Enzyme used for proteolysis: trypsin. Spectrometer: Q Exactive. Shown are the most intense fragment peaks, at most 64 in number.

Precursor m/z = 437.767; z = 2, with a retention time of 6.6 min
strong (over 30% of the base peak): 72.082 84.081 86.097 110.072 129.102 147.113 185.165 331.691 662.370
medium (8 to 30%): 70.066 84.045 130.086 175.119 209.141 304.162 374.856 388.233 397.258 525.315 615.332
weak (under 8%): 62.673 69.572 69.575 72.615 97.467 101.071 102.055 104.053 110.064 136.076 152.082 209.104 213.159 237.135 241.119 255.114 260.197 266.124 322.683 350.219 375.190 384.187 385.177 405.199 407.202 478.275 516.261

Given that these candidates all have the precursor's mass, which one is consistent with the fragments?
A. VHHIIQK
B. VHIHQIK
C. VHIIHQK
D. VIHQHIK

D.

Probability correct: 0.99
Peaks accounted for: {"y1": 147.11, "y2": 260.20, "y3": 397.26, "y4": 525.32, "y5": 662.37, "y5++": 331.69, "y6++": 388.23, "b2": 213.16, "b3": 350.22, "b4": 478.28, "b5": 615.33, "y1-H2O": 129.10, "y1-NH3": 130.09, "a2": 185.17, "HQ internal": 266.12, "imm(V)": 72.08, "imm(Q-NH3)": 84.05, "imm(K-NH3)": 84.08, "imm(L/I)": 86.10, "imm(Q)": 101.07, "imm(H)": 110.07}